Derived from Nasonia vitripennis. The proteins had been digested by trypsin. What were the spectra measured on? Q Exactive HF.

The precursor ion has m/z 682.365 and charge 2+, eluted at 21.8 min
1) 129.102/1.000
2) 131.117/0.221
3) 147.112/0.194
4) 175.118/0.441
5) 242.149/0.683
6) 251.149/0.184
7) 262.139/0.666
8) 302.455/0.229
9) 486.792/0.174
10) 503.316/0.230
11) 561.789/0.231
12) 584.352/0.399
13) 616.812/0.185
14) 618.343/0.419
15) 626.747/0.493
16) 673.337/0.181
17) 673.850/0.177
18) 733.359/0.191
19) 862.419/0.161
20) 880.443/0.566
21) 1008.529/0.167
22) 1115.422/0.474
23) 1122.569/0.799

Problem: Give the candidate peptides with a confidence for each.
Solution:
1) LQNKFDDLKDK	99%

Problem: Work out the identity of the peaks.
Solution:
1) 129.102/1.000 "y_1-H2O"
2) 131.117/0.221 "?"
3) 147.112/0.194 "y_1"
4) 175.118/0.441 "?"
5) 242.149/0.683 "b_2"
6) 251.149/0.184 "?"
7) 262.139/0.666 "y_2"
8) 302.455/0.229 "?"
9) 486.792/0.174 "?"
10) 503.316/0.230 "y_4"
11) 561.789/0.231 "y_9++"
12) 584.352/0.399 "?"
13) 616.812/0.185 "y_10-H2O++"
14) 618.343/0.419 "y_5"
15) 626.747/0.493 "?"
16) 673.337/0.181 "?"
17) 673.850/0.177 "prec-NH3++"
18) 733.359/0.191 "y_6"
19) 862.419/0.161 "y_7-H2O"
20) 880.443/0.566 "y_7"
21) 1008.529/0.167 "y_8"
22) 1115.422/0.474 "?"
23) 1122.569/0.799 "y_9"

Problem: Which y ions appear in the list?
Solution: y1, y2, y4, y5, y6, y7, y8 and y9.

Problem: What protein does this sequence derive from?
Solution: choline-phosphate cytidylyltransferase (A0A7M7H7C6), residues 308 to 318 (other genes whose proteins hold it: 5).

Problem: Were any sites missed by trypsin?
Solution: 2, after K4 and K9.

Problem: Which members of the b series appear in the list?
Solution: b2.